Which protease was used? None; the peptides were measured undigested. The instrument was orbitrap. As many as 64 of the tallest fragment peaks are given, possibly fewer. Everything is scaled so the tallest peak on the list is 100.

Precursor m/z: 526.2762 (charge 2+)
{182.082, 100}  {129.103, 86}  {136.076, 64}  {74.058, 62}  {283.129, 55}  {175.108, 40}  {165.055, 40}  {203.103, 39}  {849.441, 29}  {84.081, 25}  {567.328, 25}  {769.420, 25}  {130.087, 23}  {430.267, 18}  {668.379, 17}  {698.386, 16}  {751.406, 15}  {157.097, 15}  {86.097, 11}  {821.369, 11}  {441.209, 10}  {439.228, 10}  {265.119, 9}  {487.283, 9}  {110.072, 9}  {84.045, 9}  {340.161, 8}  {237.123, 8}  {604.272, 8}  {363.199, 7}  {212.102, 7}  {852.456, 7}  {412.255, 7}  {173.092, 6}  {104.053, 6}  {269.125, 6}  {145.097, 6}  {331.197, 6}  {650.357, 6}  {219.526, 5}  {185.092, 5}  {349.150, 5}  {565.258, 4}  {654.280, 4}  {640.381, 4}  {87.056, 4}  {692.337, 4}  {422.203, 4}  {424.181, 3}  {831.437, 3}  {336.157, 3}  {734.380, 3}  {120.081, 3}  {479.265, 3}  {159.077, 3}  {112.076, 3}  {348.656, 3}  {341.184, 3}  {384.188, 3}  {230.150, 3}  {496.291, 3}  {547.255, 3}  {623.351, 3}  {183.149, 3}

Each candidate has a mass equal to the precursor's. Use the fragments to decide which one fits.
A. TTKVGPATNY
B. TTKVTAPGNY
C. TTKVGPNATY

TTKVGPNATY (C).

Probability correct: 0.99
What each peak is:
m/z 182.082: y1
m/z 283.129: y2
m/z 565.258: y5
m/z 849.441: y8
m/z 203.103: b2
m/z 331.197: b3
m/z 430.267: b4
m/z 487.283: b5
m/z 698.386: b7
m/z 769.420: b8
m/z 265.119: y2-H2O
m/z 336.157: y3-H2O
m/z 547.255: y5-H2O
m/z 604.272: y6-H2O
m/z 831.437: y8-H2O
m/z 185.092: b2-H2O
m/z 412.255: b4-H2O
m/z 341.184: b7-NH3 2+
m/z 751.406: b8-H2O
m/z 852.456: b9-H2O
m/z 175.108: a2
m/z 129.103: internal VG-CO
m/z 145.097: internal AT-CO
m/z 157.097: internal VG
m/z 173.092: internal AT
m/z 212.102: internal PN
m/z 230.150: internal TK
m/z 269.125: internal GPN
m/z 340.161: internal GPNA
m/z 384.188: internal PNAT
m/z 84.081: immonium K-NH3
m/z 87.056: immonium N
m/z 136.076: immonium Y